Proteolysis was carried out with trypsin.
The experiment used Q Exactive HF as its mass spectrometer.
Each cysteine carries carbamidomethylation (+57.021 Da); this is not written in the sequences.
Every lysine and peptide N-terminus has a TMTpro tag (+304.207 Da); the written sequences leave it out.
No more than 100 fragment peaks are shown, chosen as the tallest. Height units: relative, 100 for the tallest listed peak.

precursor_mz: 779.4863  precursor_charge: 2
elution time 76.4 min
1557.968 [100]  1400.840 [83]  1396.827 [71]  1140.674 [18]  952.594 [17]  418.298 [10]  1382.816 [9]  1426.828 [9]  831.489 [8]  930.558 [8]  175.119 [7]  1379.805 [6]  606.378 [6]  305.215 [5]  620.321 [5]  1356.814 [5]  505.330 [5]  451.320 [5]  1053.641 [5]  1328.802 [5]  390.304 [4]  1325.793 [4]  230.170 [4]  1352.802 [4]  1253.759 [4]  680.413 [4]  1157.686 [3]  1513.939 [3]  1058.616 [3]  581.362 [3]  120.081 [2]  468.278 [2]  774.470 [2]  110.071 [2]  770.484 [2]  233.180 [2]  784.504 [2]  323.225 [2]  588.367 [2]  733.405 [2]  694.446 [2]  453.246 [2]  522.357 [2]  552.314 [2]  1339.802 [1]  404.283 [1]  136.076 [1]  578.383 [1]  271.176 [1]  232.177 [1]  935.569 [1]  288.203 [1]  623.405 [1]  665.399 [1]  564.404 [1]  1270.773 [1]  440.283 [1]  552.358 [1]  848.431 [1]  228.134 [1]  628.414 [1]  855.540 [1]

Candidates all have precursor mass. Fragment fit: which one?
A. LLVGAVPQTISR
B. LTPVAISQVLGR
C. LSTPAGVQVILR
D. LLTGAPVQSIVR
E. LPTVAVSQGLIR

C fits best. Tally of matched b and y ions: 3 for A, 3 for B, 17 for C, 3 for D and 6 for E.

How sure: 99%
Annotation: 175.119 = y1; 228.134 = internal AGV; 271.176 = y2-NH3; 288.203 = y2; 305.215 = tag ion; 390.304 = a1; 418.298 = b1; 440.283 = internal VQVI; 453.246 = internal PAGVQ; 505.330 = b2; 552.314 = internal PAGVQV; 578.383 = a3; 588.367 = b3-H2O; 606.378 = b3; 628.414 = y5; 770.484 = p-H2O++; 774.470 = b5; 784.504 = y7; 831.489 = b6; 855.540 = y8; 930.558 = b7; 935.569 = y9-NH3; 952.594 = y9; 1053.641 = y10; 1058.616 = b8; 1140.674 = y11; 1157.686 = b9; 1270.773 = b10; 1557.968 = p